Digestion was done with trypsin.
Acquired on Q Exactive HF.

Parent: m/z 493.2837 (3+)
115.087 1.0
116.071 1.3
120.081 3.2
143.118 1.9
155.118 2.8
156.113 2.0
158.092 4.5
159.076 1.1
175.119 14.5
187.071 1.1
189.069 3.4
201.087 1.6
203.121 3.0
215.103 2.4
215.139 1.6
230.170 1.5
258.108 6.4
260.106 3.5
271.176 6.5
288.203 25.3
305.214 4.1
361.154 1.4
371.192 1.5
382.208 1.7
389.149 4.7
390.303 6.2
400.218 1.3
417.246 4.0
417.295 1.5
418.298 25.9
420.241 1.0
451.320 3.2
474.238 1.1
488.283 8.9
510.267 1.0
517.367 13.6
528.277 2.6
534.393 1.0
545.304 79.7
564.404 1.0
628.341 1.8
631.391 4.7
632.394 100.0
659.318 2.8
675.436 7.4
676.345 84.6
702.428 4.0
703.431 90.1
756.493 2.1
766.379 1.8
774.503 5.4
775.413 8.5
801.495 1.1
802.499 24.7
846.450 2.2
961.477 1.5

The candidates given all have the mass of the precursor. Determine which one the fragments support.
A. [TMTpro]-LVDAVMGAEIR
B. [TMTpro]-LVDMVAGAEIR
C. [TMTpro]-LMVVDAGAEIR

The answer is A. Totals of matched b and y ions: 14 for A, 10 for B and 6 for C.

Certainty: high, 99%
Ion assignments:
y1-17: 158.092
int(DA-28): 159.076
y1: 175.119
int(DA): 187.071
int(MG): 189.069
int(AE): 201.087
int(VD): 215.103
int(GAE): 258.108
int(MGA): 260.106
y2-17: 271.176
y2: 288.203
tag ion: 305.214
int(GAEI): 371.192
int(MGAE): 389.149
a1: 390.303
y3-17: 400.218
y3: 417.246
b1: 418.298
y4: 488.283
b2: 517.367
y5-17: 528.277
y5: 545.304
b3: 632.394
y6-17: 659.318
a4: 675.436
y6: 676.345
b4: 703.431
a5: 774.503
y7: 775.413
b5: 802.499
y8: 846.450
y9: 961.477